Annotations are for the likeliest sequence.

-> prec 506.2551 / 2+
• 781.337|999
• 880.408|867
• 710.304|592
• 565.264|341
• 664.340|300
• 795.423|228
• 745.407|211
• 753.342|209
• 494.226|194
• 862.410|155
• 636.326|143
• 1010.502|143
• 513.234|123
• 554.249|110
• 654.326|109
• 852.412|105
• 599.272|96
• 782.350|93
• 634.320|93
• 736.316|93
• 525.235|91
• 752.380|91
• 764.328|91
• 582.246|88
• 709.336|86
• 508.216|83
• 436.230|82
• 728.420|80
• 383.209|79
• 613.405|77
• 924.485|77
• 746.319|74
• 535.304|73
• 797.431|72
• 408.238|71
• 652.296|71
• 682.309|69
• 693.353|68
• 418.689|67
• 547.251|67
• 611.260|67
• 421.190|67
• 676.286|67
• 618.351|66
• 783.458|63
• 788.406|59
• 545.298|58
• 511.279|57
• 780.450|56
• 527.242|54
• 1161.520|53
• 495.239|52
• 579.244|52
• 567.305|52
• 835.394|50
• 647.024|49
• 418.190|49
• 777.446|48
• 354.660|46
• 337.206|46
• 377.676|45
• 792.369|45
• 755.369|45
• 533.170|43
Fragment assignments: y7 (795.423); y8 (924.485); b5 (582.246); b6 (710.304); b7 (781.337); b8 (880.408); b7-NH3 (764.328); b8-H2O (862.410); a5 (554.249); a6 (682.309); a7 (753.342); a8 (852.412); internal VHQA (436.230); internal EVHQ (494.226); b7 isotope (782.350)
Top hit: SEEVHQAVL
Certainty: 98%
Close rivals: -
Matched intensity: 49%
Bond coverage: 6 of 8
From protein: DIS3-like exonuclease 2 (DIS3L2, Q8IYB7)
Species: Homo sapiens
Neutral mass: 1010.496 Da
Residues the ladder does not order: E3-H5

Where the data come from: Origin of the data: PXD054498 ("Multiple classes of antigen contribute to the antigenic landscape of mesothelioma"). The sample under study is from Homo sapiens. The study maps the HLA class I immunopeptidome of mesothelioma to find candidate vaccine antigens such as cancer-testis antigens, endogenous retrovirus peptides and modified peptides. This deposit holds four pleural effusion cell samples, one per patient with epithelioid mesothelioma, each analysed once; there is no control group. Recorded for this sample: material: pleural effusion cells; clinical group: epithelioid malignant pleural mesothelioma; extract: HLA class I peptides (W6/32 immunoprecipitation). Which protease was used? None; the peptides were measured undigested. Acquired on Bruker Daltonics timsTOF series.